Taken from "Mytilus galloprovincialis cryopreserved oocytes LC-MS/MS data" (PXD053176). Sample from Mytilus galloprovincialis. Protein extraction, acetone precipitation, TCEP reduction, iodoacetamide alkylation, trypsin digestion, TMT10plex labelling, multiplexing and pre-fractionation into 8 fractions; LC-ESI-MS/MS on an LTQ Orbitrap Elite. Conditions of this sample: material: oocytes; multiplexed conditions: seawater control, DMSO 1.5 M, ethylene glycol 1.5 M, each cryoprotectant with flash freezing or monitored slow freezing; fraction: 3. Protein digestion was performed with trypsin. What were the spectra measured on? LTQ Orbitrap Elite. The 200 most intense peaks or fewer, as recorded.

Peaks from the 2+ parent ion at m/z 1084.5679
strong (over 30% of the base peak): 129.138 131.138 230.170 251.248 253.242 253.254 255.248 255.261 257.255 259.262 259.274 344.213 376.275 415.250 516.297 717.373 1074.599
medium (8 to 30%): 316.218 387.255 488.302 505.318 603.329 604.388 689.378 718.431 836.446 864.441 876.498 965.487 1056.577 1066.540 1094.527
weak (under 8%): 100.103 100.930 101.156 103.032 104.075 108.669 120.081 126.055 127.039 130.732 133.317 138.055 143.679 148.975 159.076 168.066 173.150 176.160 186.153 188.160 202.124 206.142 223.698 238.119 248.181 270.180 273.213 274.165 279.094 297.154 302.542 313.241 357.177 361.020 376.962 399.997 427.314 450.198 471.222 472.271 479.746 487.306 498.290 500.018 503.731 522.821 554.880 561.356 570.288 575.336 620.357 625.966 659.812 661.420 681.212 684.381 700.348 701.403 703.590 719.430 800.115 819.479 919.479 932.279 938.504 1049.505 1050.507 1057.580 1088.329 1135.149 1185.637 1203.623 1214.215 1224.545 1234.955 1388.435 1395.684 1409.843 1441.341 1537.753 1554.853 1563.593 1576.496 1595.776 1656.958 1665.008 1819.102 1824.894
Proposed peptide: (+229.16)-NATSNFTEPTGTNVEK(+229.16) (0.99)
Mods: a TMT 6/10/11-plex tag on the N-terminus and a TMT 6/10/11-plex tag on K16
Formula: C87[13C]8H152N22[15N]2O33
Theoretical neutral mass: 2167.1163 Da
Intensity explained: 44%
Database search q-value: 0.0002
Protein match: NADH dehydrogenase [ubiquinone] 1 alpha subcomplex subunit 11 (MGAL_10B031310, A0A8B6EXL9)
Protein positions: 38-53
Order not fixed by the main ion series: P9-T10
Interpreted peaks: imm. F (120.081), reporter (129.138), reporter (131.138), intact tag (230.170), a1 (316.218), b1 (344.213), internal PTGT (357.177), y1 (376.275), a2 (387.255), b2 (415.250), internal TSNF (450.198), internal PTGTN (471.222), y2-H2O (487.306), a3 (488.302), b3-H2O (498.290), y2 (505.318), b3 (516.297), internal PTGTNV (570.288), a4 (575.336), b4 (603.329), y3 (604.388), a5 (689.378), b5-NH3 (700.348), y4-NH3 (701.403), b5 (717.373), y4 (718.431), y4 M+1 (719.430), y5 (819.479), a6 (836.446), b6 (864.441), y6 (876.498), b7 (965.487), a8 (1066.540), y8 (1074.599), b8 (1094.527), y9-H2O (1185.637)